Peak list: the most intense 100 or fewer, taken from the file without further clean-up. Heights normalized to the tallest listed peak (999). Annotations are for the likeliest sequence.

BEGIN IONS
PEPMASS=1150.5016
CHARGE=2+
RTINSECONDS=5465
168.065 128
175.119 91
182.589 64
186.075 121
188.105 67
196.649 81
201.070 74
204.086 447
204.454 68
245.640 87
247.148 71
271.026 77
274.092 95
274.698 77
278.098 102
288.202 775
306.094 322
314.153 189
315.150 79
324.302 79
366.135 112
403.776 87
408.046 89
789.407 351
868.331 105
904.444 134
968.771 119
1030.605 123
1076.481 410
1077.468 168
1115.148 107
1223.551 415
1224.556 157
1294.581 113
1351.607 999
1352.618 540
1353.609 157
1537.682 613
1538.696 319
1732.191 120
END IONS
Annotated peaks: 175.119 [y1+] | 288.202 [y2+] | 789.407 [y7+] | 904.444 [y8+] | 1076.481 [y10+] | 1223.551 [y11+] | 1294.581 [y12+] | 1351.607 [y13+] | 1537.682 [y14+] | 306.094 [b2+] | 278.098 [a2+] | 1224.556 [y11+ 13C] | 1352.618 [y13+ 13C] | 1538.696 [y14+ 13C]
Possible identities:
1) MC[Propionamide]INTEWGAFGDDGSLEDIR - confident, 99%
PTMs: propionamide on C2
Formula: C97H146N26O35S2
Calculated monoisotopic mass: 2298.9885 Da
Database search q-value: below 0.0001
Organism: Homo sapiens
Order taken from the database: M1-C2, I3-E6, G11-D12, G14-D18

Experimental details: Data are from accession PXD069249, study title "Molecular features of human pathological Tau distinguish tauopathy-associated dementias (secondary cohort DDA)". Organism: Homo sapiens. Sample conditions: material: brain tissue, Brodmann area 39; extract: sarkosyl-insoluble fraction; clinical group: Pick's disease. The protease used was trypsin. Fragmentation was carried out by HCD, with Q Exactive HF as the instrument.